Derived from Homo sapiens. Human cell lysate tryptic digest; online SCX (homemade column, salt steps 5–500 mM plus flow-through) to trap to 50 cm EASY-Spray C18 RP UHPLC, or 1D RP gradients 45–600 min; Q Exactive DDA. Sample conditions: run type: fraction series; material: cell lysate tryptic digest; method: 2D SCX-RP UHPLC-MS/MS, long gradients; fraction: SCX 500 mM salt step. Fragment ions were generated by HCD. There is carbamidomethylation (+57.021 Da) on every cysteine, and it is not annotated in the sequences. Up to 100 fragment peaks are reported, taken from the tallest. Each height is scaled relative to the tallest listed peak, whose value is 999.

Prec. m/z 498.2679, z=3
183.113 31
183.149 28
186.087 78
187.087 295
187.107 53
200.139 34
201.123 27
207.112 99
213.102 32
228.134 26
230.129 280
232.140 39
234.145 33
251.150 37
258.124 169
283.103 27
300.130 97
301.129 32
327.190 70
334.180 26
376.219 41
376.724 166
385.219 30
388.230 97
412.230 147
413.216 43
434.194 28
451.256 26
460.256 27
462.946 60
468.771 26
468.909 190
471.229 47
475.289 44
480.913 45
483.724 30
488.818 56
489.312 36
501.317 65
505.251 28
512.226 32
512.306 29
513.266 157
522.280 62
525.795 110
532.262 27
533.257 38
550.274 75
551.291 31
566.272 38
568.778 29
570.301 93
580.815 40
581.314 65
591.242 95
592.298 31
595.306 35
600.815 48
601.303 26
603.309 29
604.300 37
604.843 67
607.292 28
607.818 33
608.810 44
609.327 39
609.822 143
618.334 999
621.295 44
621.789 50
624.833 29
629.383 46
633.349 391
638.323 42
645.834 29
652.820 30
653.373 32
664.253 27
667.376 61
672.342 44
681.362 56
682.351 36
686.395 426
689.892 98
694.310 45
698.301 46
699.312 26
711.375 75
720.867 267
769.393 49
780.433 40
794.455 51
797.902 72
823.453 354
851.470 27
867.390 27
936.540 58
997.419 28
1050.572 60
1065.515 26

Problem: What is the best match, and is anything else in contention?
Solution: AWGQNLHGQLGVGR
Probability: 99%
Other contenders: none close

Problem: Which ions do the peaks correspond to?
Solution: int. GQ at 186.087, int. NL-CO at 200.139, int. NL at 228.134, a2 at 230.129, y2 at 232.140, int. LH at 251.150, b2 at 258.124, int. GQN at 300.130, y4 at 388.230, y8^2+ at 412.230, int. GQNL at 413.216, y9-NH3^2+ at 460.256, y9^2+ at 468.771, y5 at 501.317, y10^2+ at 525.795, y11-NH3^2+ at 581.314, y12-NH3^2+ at 609.822, y12^2+ at 618.334, y7 at 686.395, y13^2+ at 711.375, y8 at 823.453, y9 at 936.540, y10 at 1050.572